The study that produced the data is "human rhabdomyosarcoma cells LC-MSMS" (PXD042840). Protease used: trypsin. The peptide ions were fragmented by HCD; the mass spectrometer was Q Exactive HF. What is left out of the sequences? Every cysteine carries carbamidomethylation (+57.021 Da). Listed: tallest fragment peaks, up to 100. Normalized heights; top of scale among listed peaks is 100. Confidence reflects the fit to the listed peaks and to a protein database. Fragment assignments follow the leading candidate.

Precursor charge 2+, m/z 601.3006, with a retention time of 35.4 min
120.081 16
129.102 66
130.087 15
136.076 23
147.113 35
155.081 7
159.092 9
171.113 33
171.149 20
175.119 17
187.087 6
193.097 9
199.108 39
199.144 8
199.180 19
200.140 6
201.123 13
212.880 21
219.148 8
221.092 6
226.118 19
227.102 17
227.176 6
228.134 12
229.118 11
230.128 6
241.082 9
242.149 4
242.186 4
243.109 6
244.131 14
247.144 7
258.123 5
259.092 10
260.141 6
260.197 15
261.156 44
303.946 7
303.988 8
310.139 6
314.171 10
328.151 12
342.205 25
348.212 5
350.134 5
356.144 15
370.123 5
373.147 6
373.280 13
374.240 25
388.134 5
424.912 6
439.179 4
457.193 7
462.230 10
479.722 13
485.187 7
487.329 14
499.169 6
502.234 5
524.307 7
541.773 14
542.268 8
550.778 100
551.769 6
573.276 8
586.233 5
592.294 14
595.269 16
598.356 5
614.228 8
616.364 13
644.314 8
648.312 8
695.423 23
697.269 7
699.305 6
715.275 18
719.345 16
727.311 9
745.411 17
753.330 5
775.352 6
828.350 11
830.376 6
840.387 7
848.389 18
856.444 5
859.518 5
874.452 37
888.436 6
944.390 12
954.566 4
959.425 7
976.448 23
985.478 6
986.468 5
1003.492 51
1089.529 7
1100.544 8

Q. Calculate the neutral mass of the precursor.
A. 1200.587 Da, where the mass equals 2 times (m/z − 1.00728).

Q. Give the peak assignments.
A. 129.102 is y1-H2O; 130.087 is y1-NH3; 147.113 is y1; 171.113 is a2; 199.108 is b2; 199.180 is int(IL-CO); 200.140 is int(LN-CO); 227.102 is int(PE); 227.176 is int(IL); 228.134 is int(LN); 241.082 is int(EE-H2O); 244.131 is y2-NH3; 259.092 is int(EE); 261.156 is y2; 310.139 is b3-H2O; 328.151 is b3; 356.144 is int(PEE); 370.123 is int(EEE-H2O); 374.240 is y3; 388.134 is int(EEE); 439.179 is b4-H2O; 457.193 is b4; 485.187 is int(PEEE); 487.329 is y4; 541.773 is y9-H2O 2+; 542.268 is y9-NH3 2+; 550.778 is y9 2+; 586.233 is b5; 592.294 is prec-H2O 2+; 598.356 is y5-H2O; 614.228 is int(PEEEE); 616.364 is y5; 697.269 is b6-H2O; 715.275 is b6; 727.311 is int(PEEEEI); 745.411 is y6; 856.444 is y7-H2O; 874.452 is y7; 985.478 is y8-H2O; 986.468 is y8-NH3; 1003.492 is y8; 1100.544 is y9

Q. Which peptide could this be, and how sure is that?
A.
1. TPEEEEILNK (0.99)

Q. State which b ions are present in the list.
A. b2, b3, b4, b5 and b6.

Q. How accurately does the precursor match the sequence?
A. The computed m/z is 601.3010; the error is therefore -0.6 ppm.